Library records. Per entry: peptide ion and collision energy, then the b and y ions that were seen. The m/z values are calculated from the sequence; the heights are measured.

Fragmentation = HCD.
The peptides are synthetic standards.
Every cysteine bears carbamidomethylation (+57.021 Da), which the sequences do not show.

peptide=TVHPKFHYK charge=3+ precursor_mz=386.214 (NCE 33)
147.1128	45 <y(1)>
201.1234	17 <b(2)>
224.1212	15 <y(3)(2+)>
310.1761	50 <y(2)>
338.1823	28 <b(3)>
410.2292	53 <y(6)(2+)>
447.2350	37 <y(3)>
478.7587	30 <y(7)(2+)>
594.3035	52 <y(4)>
722.3984	38 <y(5)>
819.4512	100 <y(6)>

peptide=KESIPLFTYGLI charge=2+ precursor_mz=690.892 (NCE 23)
132.1019	25 <y(1)>
245.1860	22 <y(2)>
258.1448	11 <b(2)>
302.2074	12 <y(3)>
345.1768	2 <b(3)>
408.2367	2 <b(7)(2+)>
458.2609	100 <b(4)>
458.7606	5 <b(8)(2+)>
465.2708	13 <y(4)>
540.2922	3 <b(9)(2+)>
555.3137	10 <b(5)>
566.3184	16 <y(5)>
568.8030	38 <b(10)(2+)>
625.3450	20 <b(11)(2+)>
668.3978	14 <b(6)>
713.3868	7 <y(6)>
815.4662	23 <b(7)>
826.4709	1 <y(7)>
916.5139	15 <b(8)>
923.5237	55 <y(8)>
1036.6078	1 <y(9)>
1079.5771	14 <b(9)>
1136.5986	53 <b(10)>
1249.6827	17 <b(11)>

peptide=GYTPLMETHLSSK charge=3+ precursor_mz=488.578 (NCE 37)
147.1128	51 <y(1)>
221.0921	90 <b(2)>
234.1448	30 <y(2)>
321.1768	45 <y(3)>
322.1397	21 <b(3)>
434.2609	46 <y(4)>
466.7289	24 <y(8)(2+)>
523.2710	16 <y(9)(2+)>
571.3198	41 <y(5)>
571.7974	12 <y(10)(2+)>
672.3675	47 <y(6)>
801.4101	65 <y(7)>
932.4506	100 <y(8)>
1045.5347	38 <y(9)>

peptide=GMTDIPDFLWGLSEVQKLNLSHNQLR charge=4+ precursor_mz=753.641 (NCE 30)
175.1190	7 <y(1)>
189.0692	27 <b(2)>
288.2030	1 <y(2)>
290.1169	10 <b(3)>
334.1854	1 <y(5)(2+)>
377.7014	1 <y(6)(2+)>
405.1439	25 <b(4)>
416.2616	1 <y(3)>
518.2279	15 <b(5)>
530.3045	5 <y(4)>
547.8069	1 <y(9)(2+)>
555.9725	1 <y(14)(3+)>
593.6672	1 <y(15)(3+)>
611.8544	6 <y(10)(2+)>
612.6744	3 <y(16)(3+)>
667.3634	13 <y(5)>
674.7008	8 <y(17)(3+)>
675.8837	6 <y(11)(2+)>
712.3955	4 <y(18)(3+)>
725.4178	10 <y(12)(2+)>
754.3954	67 <y(6)>
761.4183	6 <y(19)(3+)>
789.9391	9 <y(13)(2+)>
832.1116	87 <y(21)(3+)>
833.4552	48 <y(14)(2+)>
867.4796	9 <y(7)>
869.8063	7 <y(22)(3+)>
889.9972	14 <y(15)(2+)>
918.5079	100 <y(16)(2+)>
981.5225	15 <y(8)>
1011.5476	78 <y(17)(2+)>
1068.0896	18 <y(18)(2+)>
1094.6066	10 <y(9)>
1141.6239	10 <y(19)(2+)>
1199.1373	6 <y(20)(2+)>
1222.7015	4 <y(10)>
1247.6637	20 <y(21)(2+)>
1350.7600	4 <y(11)>

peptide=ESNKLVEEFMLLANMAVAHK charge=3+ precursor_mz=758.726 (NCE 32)
147.1128	7 <y(1)>
217.0819	1 <b(2)>
284.1717	30 <y(2)>
355.2088	34 <y(3)>
385.7025	5 <y(7)(2+)>
400.7111	1 <b(7)(2+)>
421.2211	8 <y(8)(2+)>
454.2773	18 <y(4)>
459.2198	6 <b(4)>
465.2324	14 <b(8)(2+)>
477.7631	11 <y(9)(2+)>
525.3143	25 <y(5)>
534.3051	6 <y(10)(2+)>
538.7666	27 <b(9)(2+)>
572.3038	10 <b(5)>
599.8254	2 <y(11)(2+)>
604.2868	16 <b(10)(2+)>
656.3549	20 <y(6)>
660.8289	9 <b(11)(2+)>
671.3723	13 <b(6)>
673.3596	1 <y(12)(2+)>
717.3708	2 <b(12)(2+)>
752.8894	2 <b(13)(2+)>
770.3978	52 <y(7)>
800.4149	8 <b(7)>
802.4022	4 <y(14)(2+)>
809.9109	1 <b(14)(2+)>
841.4349	100 <y(8)>
851.9364	1 <y(15)(2+)>
875.4312	13 <b(15)(2+)>
929.4575	29 <b(8)>
954.5189	59 <y(9)>
972.5259	1 <y(17)(2+)>
996.0024	1 <b(18)(2+)>
1067.6030	26 <y(10)>
1076.5259	36 <b(9)>
1198.6436	7 <y(11)>
1207.5664	34 <b(10)>
1320.6504	14 <b(11)>
1345.7119	2 <y(12)>
1433.7345	1 <b(12)>

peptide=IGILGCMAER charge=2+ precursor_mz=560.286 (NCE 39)
171.1128	33 <b(2)>
175.1190	90 <y(1)>
284.1969	21 <b(3)>
304.1616	4 <y(2)>
375.1987	6 <y(3)>
506.2391	13 <y(4)>
666.2698	15 <y(5)>
723.2913	100 <y(6)>
836.3753	76 <y(7)>
949.4594	11 <y(8)>
1006.4808	36 <y(9)>